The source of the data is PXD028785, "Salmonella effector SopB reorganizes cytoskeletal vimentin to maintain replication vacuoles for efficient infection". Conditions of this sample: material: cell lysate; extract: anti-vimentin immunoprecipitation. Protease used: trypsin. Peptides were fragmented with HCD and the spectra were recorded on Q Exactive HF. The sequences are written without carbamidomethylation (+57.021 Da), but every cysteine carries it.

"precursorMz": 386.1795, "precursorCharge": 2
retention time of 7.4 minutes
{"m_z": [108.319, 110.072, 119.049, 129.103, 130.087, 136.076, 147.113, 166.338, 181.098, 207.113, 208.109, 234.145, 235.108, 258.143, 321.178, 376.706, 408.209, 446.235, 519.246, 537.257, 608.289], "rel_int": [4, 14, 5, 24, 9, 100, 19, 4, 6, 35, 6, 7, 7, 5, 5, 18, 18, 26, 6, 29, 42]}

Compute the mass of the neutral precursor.
Neutral mass = 2 × (m/z − 1.00728) = 770.344 Da.

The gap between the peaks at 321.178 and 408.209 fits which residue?
The observed gap, 87.031, agrees with the residue mass of serine (S), 87.032.

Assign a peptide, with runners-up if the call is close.
YAESSSK (0.99)

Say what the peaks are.
147.11 = y1 | 234.15 = y2 | 321.18 = y3 | 408.21 = y4 | 537.26 = y5 | 608.29 = y6 | 235.11 = b2 | 129.10 = y1-18 | 130.09 = y1-17 | 519.25 = y5-18 | 207.11 = a2 | 136.08 = immonium Y

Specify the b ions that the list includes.
b2.